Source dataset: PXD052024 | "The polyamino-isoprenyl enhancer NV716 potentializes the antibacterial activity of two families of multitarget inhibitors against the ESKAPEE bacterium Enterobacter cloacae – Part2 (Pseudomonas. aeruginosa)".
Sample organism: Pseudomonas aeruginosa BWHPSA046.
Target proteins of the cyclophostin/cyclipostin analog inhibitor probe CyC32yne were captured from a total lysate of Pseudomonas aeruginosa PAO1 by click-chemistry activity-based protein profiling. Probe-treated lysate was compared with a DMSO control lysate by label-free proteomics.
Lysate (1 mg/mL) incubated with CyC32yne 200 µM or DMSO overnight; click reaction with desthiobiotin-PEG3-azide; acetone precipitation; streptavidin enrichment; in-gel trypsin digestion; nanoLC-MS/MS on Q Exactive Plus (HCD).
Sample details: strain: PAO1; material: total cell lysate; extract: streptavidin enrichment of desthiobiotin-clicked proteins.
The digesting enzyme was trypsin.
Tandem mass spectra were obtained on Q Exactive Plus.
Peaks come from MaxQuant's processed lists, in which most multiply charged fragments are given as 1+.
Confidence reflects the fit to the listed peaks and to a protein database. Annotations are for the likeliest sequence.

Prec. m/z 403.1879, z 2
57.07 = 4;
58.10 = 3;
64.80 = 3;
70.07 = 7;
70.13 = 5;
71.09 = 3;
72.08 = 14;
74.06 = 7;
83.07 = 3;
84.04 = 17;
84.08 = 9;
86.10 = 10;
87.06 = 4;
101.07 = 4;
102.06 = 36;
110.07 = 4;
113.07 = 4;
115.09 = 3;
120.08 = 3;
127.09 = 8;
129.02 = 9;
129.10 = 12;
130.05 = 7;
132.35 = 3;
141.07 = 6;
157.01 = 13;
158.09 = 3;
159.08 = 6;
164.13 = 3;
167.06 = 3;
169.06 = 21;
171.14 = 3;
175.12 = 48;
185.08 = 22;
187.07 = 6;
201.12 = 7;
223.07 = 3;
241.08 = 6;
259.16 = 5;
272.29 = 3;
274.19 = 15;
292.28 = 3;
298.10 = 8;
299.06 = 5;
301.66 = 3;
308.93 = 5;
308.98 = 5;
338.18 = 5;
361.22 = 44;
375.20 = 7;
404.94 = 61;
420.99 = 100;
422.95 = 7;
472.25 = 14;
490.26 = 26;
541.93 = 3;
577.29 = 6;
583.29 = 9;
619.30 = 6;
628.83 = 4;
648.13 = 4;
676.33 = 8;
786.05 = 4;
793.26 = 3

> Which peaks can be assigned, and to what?
y1+ +R 175.12; y2+ +V 274.19; y3+ +S 361.22; y4+ +E 490.26; y5+ +E 619.30; y6+ +G 676.33; b2+ +EG 187.07; y1-NH3+ 158.09; y4-H2O+ 472.25; b2-H2O+ 169.06; b3-H2O+ 298.10; a1+ 102.06; a2+ 159.08; immonium V 72.08; immonium E-H2O 84.04

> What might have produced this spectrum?
EGEESVR - 99%

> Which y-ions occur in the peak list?
y1, y2, y3, y4, y5 and y6.

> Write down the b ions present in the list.
b2.

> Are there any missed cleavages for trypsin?
Missed sites: 0.

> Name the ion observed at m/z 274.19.
At m/z 274.19: y2+, corresponding to the last 2 residues (VR), charge 1+.